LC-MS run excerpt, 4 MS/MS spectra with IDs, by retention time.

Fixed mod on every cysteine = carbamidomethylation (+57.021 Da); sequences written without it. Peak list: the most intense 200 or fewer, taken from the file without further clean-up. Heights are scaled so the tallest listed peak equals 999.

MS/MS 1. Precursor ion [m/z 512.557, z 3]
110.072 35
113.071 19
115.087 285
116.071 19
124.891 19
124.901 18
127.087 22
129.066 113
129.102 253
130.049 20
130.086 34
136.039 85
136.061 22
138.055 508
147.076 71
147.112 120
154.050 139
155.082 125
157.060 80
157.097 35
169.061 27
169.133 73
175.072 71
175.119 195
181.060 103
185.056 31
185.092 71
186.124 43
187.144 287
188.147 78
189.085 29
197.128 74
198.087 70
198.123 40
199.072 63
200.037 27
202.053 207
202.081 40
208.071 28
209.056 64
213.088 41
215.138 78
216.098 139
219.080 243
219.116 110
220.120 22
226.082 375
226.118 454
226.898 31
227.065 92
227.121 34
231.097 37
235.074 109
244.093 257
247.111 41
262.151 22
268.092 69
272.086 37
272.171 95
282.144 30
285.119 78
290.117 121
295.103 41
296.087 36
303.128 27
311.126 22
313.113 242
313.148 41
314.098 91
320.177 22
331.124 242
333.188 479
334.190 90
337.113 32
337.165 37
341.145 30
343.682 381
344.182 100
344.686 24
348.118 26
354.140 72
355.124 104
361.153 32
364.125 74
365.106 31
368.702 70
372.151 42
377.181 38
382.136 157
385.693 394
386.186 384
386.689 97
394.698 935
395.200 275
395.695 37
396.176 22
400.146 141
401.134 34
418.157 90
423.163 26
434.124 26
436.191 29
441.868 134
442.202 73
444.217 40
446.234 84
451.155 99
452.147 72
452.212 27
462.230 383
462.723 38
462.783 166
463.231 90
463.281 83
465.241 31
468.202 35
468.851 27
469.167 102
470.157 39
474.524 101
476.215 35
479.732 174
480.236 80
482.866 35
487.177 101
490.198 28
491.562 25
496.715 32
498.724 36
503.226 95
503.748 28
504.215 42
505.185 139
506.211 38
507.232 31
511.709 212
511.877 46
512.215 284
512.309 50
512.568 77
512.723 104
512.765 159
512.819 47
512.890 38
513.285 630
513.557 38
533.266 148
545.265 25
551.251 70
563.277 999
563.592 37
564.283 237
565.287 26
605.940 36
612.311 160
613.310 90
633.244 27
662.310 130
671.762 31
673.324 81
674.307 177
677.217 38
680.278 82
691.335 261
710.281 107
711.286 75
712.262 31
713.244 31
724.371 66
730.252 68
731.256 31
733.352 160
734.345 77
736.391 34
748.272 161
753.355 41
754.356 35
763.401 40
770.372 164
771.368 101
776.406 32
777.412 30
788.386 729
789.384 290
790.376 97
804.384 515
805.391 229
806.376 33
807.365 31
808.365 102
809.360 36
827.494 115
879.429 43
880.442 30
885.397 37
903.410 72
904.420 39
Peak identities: 175.119 = y1 +R | 333.188 = y3 +GT | 462.230 = y4 +E | 563.277 = y5 +T | 282.144 = y5(2+) | 691.335 = y6 +Q | 788.386 = y7 +P | 394.698 = y7(2+) | 903.410 = y8 +D | 452.212 = y8(2+) | 244.093 = b2 +EN | 331.124 = b3 +S | 418.157 = b4 +S | 505.185 = b5 +S | 633.244 = b6 +Q | 748.272 = b7 +D | 444.217 = y4-H2O | 545.265 = y5-H2O | 673.324 = y6-H2O | 674.307 = y6-NH3 | 337.165 = y6-H2O(2+) | 770.372 = y7-H2O | 385.693 = y7-H2O(2+) | 386.186 = y7-NH3(2+) | 885.397 = y8-H2O | 507.232 = y9-H2O(2+) | 226.082 = b2-H2O | 227.065 = b2-NH3 | 313.113 = b3-H2O | 314.098 = b3-NH3 | 400.146 = b4-H2O | 401.134 = b4-NH3 | 487.177 = b5-H2O | 216.098 = a2 | 303.128 = a3 | 147.076 = int SS-CO | 157.060 = int SS-H2O | 175.072 = int SS | 185.092 = int DP-CO | 198.123 = int PQ-CO | 202.081 = int NS | 213.088 = int DP | 226.118 = int PQ | 231.097 = int TE | 341.145 = int QDP | 227.121 = int PQ 13C | 334.190 = y3 13C | 386.689 = y7-NH3(2+) 13C | 395.200 = y7(2+) 13C | 463.231 = y4 13C | 564.283 = y5 13C | 565.287 = y5 13C2 | 771.368 = y7-H2O 13C | 789.384 = y7 13C | 904.420 = y8 13C
Suggested sequence: ENSSSQDPQTEGTR - 99%

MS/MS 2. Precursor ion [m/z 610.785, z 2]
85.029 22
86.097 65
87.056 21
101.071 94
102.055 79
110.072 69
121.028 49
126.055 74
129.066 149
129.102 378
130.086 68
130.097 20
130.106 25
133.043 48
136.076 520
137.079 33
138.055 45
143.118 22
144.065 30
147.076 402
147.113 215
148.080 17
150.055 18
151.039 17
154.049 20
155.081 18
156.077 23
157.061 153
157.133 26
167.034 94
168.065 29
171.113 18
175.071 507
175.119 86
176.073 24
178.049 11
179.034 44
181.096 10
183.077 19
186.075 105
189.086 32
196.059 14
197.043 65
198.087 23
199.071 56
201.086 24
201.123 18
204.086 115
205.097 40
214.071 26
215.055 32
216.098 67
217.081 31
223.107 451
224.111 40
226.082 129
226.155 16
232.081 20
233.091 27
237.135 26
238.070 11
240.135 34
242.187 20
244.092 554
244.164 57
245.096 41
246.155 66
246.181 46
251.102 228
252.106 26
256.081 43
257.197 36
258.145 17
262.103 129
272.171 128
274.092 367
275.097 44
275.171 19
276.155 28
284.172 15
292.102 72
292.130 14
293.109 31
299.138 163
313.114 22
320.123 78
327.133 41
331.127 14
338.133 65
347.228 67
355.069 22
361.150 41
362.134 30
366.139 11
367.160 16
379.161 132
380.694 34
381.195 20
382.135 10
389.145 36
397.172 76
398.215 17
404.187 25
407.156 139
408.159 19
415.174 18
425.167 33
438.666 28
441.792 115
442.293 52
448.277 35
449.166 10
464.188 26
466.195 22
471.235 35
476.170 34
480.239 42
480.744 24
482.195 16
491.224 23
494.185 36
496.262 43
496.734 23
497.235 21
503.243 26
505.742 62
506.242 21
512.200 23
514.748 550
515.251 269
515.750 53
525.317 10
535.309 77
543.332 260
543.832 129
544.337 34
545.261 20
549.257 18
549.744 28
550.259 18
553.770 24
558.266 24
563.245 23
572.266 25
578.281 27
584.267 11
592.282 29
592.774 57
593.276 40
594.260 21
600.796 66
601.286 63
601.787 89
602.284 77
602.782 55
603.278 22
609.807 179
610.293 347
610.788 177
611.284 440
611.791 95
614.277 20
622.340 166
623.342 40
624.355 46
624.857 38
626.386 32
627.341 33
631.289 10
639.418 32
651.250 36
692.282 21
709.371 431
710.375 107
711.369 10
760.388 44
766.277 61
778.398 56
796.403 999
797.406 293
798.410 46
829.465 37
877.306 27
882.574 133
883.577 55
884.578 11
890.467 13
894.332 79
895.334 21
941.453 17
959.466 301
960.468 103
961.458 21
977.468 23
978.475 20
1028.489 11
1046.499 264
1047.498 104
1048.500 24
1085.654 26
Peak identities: 147.113 = y1 +K | 246.181 = y2 +V | 347.228 = y3 +T | 448.277 = y4 +T | 535.309 = y5 +S | 622.340 = y6 +S | 709.371 = y7 +S | 796.403 = y8 +S | 959.466 = y9 +Y | 480.239 = y9(2+) | 1046.499 = y10 +S | 175.071 = b2 +SS | 262.103 = b3 +S | 425.167 = b4 +Y | 512.200 = b5 +S | 129.102 = y1-H2O | 130.086 = y1-NH3 | 778.398 = y8-H2O | 941.453 = y9-H2O | 471.235 = y9-H2O(2+) | 1028.489 = y10-H2O | 514.748 = y10-H2O(2+) | 558.266 = y11-H2O(2+) | 157.061 = b2-H2O | 244.092 = b3-H2O | 407.156 = b4-H2O | 494.185 = b5-H2O | 147.076 = a2 | 397.172 = a4 | 610.788 = precursor(2+) | 189.086 = int ST | 201.123 = int TV | 223.107 = int SY-CO | 233.091 = int SY-H2O | 251.102 = int SY | 320.123 = int SSY-H2O | 338.133 = int SSY | 136.076 = Y immonium | 130.106 = y1-H2O 13C | 137.079 = Y immonium 13C | 148.080 = a2 13C | 176.073 = b2 13C | 224.111 = int SY-CO 13C | 245.096 = b3-H2O 13C | 252.106 = int SY 13C | 408.159 = b4-H2O 13C | 480.744 = y9(2+) 13C | 515.251 = y10-H2O(2+) 13C | 515.750 = y10-H2O(2+) 13C2 | 623.342 = y6 13C | 710.375 = y7 13C | 797.406 = y8 13C | 798.410 = y8 13C2 | 960.468 = y9 13C | 1047.498 = y10 13C | 1048.500 = y10 13C2
Suggested sequence: SSSYSSSSTTVK - 99%

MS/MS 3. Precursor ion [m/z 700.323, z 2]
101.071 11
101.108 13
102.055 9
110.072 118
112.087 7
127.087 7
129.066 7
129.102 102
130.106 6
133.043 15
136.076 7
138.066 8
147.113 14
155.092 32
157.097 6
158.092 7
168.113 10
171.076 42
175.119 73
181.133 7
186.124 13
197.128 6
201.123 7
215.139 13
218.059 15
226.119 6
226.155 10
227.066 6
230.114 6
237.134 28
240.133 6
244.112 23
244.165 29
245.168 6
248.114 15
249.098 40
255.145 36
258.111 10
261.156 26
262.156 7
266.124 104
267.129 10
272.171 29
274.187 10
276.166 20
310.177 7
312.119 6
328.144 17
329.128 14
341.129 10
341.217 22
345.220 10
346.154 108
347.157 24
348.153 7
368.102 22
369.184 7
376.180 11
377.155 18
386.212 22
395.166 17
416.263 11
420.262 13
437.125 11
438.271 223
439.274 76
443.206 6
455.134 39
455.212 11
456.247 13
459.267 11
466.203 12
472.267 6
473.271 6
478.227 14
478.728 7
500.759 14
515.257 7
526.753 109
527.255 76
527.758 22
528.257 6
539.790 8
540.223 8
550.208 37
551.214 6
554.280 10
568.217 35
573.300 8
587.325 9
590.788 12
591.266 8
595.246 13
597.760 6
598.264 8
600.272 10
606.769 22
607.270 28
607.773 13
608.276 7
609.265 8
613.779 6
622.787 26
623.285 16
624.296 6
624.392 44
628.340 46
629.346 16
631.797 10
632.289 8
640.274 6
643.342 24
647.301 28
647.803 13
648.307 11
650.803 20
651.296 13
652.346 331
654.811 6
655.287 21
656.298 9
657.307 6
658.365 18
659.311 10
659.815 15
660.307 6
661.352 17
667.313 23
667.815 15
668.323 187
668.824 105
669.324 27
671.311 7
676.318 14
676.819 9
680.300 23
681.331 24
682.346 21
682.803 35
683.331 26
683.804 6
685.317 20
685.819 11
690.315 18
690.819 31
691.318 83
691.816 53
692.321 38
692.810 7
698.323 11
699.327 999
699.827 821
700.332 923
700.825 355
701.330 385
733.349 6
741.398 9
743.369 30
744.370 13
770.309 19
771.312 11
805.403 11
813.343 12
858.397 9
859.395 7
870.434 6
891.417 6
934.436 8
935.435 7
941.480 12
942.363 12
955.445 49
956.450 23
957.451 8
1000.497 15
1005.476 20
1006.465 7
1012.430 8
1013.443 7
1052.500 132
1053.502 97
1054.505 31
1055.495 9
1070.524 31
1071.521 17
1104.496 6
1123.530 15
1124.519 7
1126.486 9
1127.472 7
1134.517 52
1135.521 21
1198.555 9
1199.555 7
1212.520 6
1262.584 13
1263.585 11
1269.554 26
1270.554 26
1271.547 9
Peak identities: 175.119 = y1 +R | 274.187 = y2 +V | 345.220 = y3 +A | 459.267 = y4 +N | 587.325 = y5 +Q | 658.365 = y6 +A | 805.403 = y7 +M[Oxidation] | 934.436 = y8 +E | 1005.476 = y9 +A | 1134.517 = y10 +E | 1262.584 = y11 +Q | 631.797 = y11(2+) | 266.124 = b2 +HQ | 395.166 = b3 +E | 466.203 = b4 +A | 595.246 = b5 +E | 158.092 = y1-NH3 | 741.398 = y7-CH4SO | 941.480 = y9-CH4SO | 1070.524 = y10-CH4SO | 622.787 = y11-H2O(2+) | 248.114 = b2-H2O | 249.098 = b2-NH3 | 377.155 = b3-H2O | 668.323 = precursor-CH4SO(2+) | 691.318 = precursor-H2O(2+) | 101.071 = Q immonium | 102.055 = E immonium | 110.072 = H immonium | 112.087 = R-NH3 immonium | 267.129 = b2 13C | 623.285 = y11-H2O(2+) 13C | 668.824 = precursor-CH4SO(2+) 13C | 669.324 = precursor-CH4SO(2+) 13C2 | 691.816 = precursor-H2O(2+) 13C | 692.321 = precursor-H2O(2+) 13C2 | 935.435 = y8 13C | 1071.521 = y10-CH4SO 13C | 1135.521 = y10 13C | 1263.585 = y11 13C
Suggested sequence: HQEAEM[Oxidation]AQNAVR - 99%

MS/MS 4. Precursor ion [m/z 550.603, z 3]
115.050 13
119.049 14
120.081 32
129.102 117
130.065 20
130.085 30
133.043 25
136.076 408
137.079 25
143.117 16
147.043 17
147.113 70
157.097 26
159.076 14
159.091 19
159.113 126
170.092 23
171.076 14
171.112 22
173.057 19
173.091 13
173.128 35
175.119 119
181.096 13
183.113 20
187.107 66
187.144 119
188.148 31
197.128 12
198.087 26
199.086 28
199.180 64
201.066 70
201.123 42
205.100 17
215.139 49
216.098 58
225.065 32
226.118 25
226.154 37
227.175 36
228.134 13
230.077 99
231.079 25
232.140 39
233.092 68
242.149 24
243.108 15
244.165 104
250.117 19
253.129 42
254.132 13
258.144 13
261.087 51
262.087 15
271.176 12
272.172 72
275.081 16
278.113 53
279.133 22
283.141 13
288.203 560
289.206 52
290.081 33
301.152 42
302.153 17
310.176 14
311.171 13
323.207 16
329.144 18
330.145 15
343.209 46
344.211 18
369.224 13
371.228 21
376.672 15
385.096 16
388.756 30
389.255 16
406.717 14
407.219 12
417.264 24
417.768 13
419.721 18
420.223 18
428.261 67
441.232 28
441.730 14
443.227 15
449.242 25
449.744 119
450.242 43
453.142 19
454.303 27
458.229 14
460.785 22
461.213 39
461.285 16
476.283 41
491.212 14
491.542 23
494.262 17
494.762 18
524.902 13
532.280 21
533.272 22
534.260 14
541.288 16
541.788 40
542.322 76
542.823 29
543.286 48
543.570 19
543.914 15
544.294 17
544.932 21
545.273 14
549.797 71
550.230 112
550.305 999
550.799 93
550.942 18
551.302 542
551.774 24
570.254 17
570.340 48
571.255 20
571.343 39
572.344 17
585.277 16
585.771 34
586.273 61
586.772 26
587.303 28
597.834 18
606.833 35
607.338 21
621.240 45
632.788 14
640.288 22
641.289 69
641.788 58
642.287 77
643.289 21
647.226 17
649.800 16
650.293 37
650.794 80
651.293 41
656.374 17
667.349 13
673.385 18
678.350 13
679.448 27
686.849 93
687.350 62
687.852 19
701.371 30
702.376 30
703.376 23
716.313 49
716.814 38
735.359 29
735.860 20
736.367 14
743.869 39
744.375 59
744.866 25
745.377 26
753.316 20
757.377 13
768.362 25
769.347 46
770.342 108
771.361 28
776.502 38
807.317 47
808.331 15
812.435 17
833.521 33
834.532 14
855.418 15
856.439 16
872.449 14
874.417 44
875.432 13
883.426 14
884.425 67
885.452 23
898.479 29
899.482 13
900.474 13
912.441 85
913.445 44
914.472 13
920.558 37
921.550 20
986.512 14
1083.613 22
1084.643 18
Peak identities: 147.113 = y1 +K | 244.165 = y2 +P | 454.303 = y4 +PL | 679.448 = y6 +PK | 776.502 = y7 +P | 388.756 = y7(2+) | 833.521 = y8 +G | 417.264 = y8(2+) | 920.558 = y9 +S | 460.785 = y9(2+) | 1083.613 = y10 +Y | 606.833 = y11(2+) +E | 686.849 = y12(2+) +C | 743.869 = y13(2+) +N | 278.113 = b2 +YN | 129.102 = y1-H2O | 130.085 = y1-NH3 | 226.154 = y2-H2O | 597.834 = y11-H2O(2+) | 735.359 = y13-NH3(2+) | 261.087 = b2-NH3 | 250.117 = a2 | 544.932 = precursor-NH3(3+) | 323.207 = int PPK | 453.142 = int CEY | 133.043 = C(cam) immonium | 136.076 = Y immonium | 137.079 = Y immonium 13C | 389.255 = y7(2+) 13C | 417.768 = y8(2+) 13C | 461.285 = y9(2+) 13C | 607.338 = y11(2+) 13C | 687.350 = y12(2+) 13C | 687.852 = y12(2+) 13C2 | 735.860 = y13-NH3(2+) 13C | 736.367 = y13-NH3(2+) 13C2 | 744.375 = y13(2+) 13C
Suggested sequence: YNCEYSGPPKPLPK - 99%

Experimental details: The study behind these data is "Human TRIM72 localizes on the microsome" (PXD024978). Organism(s): Homo sapiens. The study asks which vesicles human TRIM72 binds when it is overexpressed in cells. Strep-tagged human TRIM72 was expressed in HEK293T cells and affinity purified, and the microvesicle-containing size exclusion fraction was profiled by proteomics, followed by gene ontology analysis. There is one run and no group comparison. Digestion enzyme: trypsin. The instrument was Q Exactive, and the fragmentation method was HCD.